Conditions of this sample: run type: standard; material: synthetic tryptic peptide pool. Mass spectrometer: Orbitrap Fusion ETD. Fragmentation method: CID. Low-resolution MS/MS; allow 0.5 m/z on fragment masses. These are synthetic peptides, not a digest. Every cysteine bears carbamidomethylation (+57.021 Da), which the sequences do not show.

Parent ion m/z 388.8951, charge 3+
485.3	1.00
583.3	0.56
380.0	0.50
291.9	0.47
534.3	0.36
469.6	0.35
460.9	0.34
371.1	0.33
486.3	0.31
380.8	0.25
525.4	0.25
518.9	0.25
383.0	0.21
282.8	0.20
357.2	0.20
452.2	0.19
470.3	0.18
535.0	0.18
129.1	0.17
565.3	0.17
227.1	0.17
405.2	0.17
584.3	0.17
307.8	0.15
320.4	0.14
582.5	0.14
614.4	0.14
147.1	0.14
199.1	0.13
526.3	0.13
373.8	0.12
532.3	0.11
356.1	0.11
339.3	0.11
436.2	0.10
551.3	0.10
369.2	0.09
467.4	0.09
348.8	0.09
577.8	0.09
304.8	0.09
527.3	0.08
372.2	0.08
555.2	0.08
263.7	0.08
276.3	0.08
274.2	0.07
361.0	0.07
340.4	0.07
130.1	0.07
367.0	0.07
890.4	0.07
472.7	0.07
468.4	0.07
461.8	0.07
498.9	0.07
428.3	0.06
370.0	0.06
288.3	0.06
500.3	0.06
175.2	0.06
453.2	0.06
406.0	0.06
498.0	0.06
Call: PEELGGPPLKK
Match probability: 99%
Formula: C53H89N13O16
Precursor mass error: +7.2 ppm
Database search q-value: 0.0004
Specificity: one end was not made by the enzyme
Order taken from the database: P8-L9
Fragment assignments: {"485.3": "y4", "583.3": "b6", "291.9": "y5^2+", "534.3": "y10^2+", "469.6": "y9^2+", "460.9": "y9-18^2+", "486.3": "y4 isotope", "383.0": "p-18^3+", "129.1": "y1-18", "565.3": "b6-18 or y5-17", "227.1": "b2", "405.2": "y8^2+", "584.3": "b6 isotope", "320.4": "y6^2+", "582.5": "y5", "147.1": "y1", "199.1": "a2", "356.1": "b3", "467.4": "y4-18", "348.8": "y7^2+", "263.7": "b5^2+", "890.4": "b9"}